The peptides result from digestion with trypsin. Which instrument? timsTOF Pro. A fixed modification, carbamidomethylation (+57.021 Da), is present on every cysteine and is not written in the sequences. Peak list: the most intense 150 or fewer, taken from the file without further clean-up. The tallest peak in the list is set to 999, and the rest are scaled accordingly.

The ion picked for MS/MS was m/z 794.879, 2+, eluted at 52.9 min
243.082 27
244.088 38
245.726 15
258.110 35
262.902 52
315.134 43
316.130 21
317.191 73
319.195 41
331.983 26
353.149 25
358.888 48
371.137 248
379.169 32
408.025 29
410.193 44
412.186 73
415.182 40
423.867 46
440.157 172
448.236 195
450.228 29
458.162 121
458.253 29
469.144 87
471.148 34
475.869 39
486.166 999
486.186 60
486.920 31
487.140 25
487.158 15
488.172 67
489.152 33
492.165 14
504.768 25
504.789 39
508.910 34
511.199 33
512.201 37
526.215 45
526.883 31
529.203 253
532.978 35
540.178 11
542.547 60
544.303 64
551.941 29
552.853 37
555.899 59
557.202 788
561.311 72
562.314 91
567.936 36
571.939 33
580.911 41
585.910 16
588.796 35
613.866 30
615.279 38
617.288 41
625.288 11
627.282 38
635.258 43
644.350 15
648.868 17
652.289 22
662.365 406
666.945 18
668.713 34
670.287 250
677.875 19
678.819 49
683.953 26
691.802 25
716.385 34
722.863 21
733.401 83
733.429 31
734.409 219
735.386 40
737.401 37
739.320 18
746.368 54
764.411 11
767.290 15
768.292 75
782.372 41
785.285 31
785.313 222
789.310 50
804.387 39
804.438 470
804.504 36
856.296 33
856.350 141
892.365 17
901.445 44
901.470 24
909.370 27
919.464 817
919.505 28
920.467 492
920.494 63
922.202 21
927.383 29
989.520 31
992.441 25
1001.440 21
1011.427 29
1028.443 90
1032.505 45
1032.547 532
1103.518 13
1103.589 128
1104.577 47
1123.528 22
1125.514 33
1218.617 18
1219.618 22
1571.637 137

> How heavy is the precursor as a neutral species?
The m/z less the proton mass (1.00728), all multiplied by 2, is 1587.743 Da.

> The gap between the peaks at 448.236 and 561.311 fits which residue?
Observed 113.075, residue mass 113.084, matched to leucine or isoleucine (L/I).

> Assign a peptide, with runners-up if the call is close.
(pyro)-QMQDALDAATLMAAR (very high, 99%)

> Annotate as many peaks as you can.
243.082 b2 | 258.110 int. DAA | 317.191 y3 | 371.137 b3 | 415.182 int. DALD | 448.236 y4 | 469.144 b4-NH3 | 486.166 b4 | 529.203 a5 | 540.178 b5-NH3 | 557.202 b5 | 561.311 y5 | 644.350 y6-H2O | 662.365 y6 | 670.287 b6 | 716.385 y7-NH3 | 733.401 y7 | 768.292 b7-NH3 | 785.313 b7 | 804.438 y8 | 856.350 b8 | 901.445 y9-H2O | 909.370 b9-H2O | 919.464 y9 | 920.467 y9 M+1 | 927.383 b9 | 1028.443 b10 | 1032.547 y10 | 1103.589 y11 | 1218.617 y12 | 1219.618 y12 M+1

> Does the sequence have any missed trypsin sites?
There are none.